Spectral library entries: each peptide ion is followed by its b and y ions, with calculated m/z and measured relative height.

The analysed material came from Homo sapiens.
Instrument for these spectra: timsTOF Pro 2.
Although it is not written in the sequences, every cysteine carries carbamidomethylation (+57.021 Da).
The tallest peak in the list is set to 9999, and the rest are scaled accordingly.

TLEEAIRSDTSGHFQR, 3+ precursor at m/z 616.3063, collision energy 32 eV
344.182  2500 "b3"
450.246  1089 "y3"
473.224  4516 "b4"
544.261  3386 "b5"
558.780  3508 "b10++"
595.787  5644 "y10++"
602.296  3952 "b11++"
644.326  1572 "y5"
652.329  2661 "y11++"
657.345  1371 "b6"
687.847  5283 "y12++"
731.358  4677 "y6"
752.369  8871 "y13++"
816.890  9999 "y14++"
832.406  1612 "y7"
873.432  3427 "y15++"
1015.505  1572 "b9"
1260.607  1693 "b12"

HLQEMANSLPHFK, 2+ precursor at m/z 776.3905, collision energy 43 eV
251.150  6991 "b2"
379.209  8407 "b3"
431.240  9999 "y3"
508.251  4602 "b4"
528.293  7699 "y4"
641.377  5488 "y5"
710.329  796 "b6"
842.452  4160 "y7"
911.404  3806 "b8"
913.489  6723 "y8"
1024.488  796 "b9"
1173.572  3361 "y10"
1258.600  3628 "b11"
1301.631  3628 "y11"
1414.715  4336 "y12"

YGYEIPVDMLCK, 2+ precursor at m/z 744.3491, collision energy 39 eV
307.143  1859 "y2"
384.155  3139 "b3"
420.228  1426 "y3"
513.198  3320 "b4"
551.268  1227 "y4"
626.282  1787 "b5"
666.295  2093 "y5"
723.335  1660 "b6"
765.363  956 "y6"
822.403  1011 "b7"
862.416  9999 "y7"
975.500  1011 "y8"
1068.471  903 "b9"
1104.543  1715 "y9"
1267.606  560 "y10"
1324.628  1426 "y11"
1341.585  1029 "b11"

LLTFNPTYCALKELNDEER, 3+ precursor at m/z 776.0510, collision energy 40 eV
227.175  4397 "b2"
304.162  4768 "y2"
328.223  4443 "b3"
433.204  2964 "y3"
516.751  5185 "y8++"
589.334  2268 "b5"
608.812  4353 "y10++"
662.274  1019 "y5"
688.827  2871 "y11++"
770.359  3332 "y12++"
775.358  417 "y6"
776.397  6850 "b13++"
820.883  5414 "y13++"
869.409  9999 "y14++"
904.401  1203 "y7"
926.431  3056 "y15++"
999.965  4213 "y16++"
1032.496  2824 "y8"
1050.489  6386 "y17++"
1107.031  3286 "y18++"
1145.580  1157 "y9"
1181.566  1805 "b10"
1216.617  3425 "y10"

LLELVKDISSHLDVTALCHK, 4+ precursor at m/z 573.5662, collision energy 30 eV
314.665  6508 "y5++"
444.202  3020 "y3"
469.302  1459 "b4"
557.286  4167 "y4"
568.370  5258 "b5"
597.308  2135 "y10++"
618.353  8490 "b11++"
628.324  4636 "y5"
684.340  3750 "y12++"
729.371  9999 "y6"
732.409  5258 "b13++"
740.882  3645 "y13++"
781.943  4895 "b14++"
798.396  3230 "y14++"
811.492  3230 "b7"
828.440  3645 "y7"
832.467  5053 "b15++"
862.443  781 "y15++"
867.985  6039 "b16++"
911.978  2084 "y16++"
943.467  3645 "y8"
968.520  3542 "y17++"
1056.551  3281 "y9"
1193.609  3230 "y10"

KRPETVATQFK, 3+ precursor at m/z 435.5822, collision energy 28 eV
285.203  2741 "b2"
294.181  5161 "y2"
356.211  1896 "b6++"
391.730  2500 "b7++"
422.240  7216 "y3"
442.253  3025 "b8++"
510.772  3872 "y9++"
511.299  4436 "b4"
523.287  2944 "y4"
588.822  2903 "y10++"
594.325  9999 "y5"
612.346  1008 "b5"
693.393  4152 "y6"
711.415  1572 "b6"
782.452  2379 "b7"
794.441  726 "y7"
923.483  1492 "y8"
1011.558  1936 "b9"

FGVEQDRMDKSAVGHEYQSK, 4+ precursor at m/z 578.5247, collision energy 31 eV
205.097  5190 "b2"
362.203  7099 "y3"
396.188  8778 "y6++"
424.698  7480 "y7++"
509.751  7480 "y9++"
525.267  4504 "y4"
553.267  7099 "y10++"
561.267  5268 "b5"
617.315  5800 "y11++"
647.298  763 "b11++"
654.309  3435 "y5"
674.828  5800 "y12++"
682.817  3969 "b12++"
732.351  7861 "b13++"
791.368  687 "y6"
818.399  6791 "y14++"
832.395  5112 "b7"
848.390  2213 "y7"
947.458  3589 "y8"
1018.495  9999 "y9"
1078.462  3054 "b9"

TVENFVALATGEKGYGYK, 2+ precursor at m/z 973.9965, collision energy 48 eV
444.209  5727 "b4"
587.282  7909 "y5"
591.277  9545 "b5"
690.346  2363 "b6"
715.377  4545 "y6"
761.383  9999 "b7"
874.467  818 "b8"
901.441  2181 "y8"
945.504  3000 "b9"
1002.489  8183 "y9"
1046.552  5361 "b10"
1073.526  6181 "y10"
1186.610  2363 "y11"
1257.647  8544 "y12"
1356.716  5092 "y13"
1503.784  4091 "y14"
1580.796  2181 "b15"
1617.827  2455 "y15"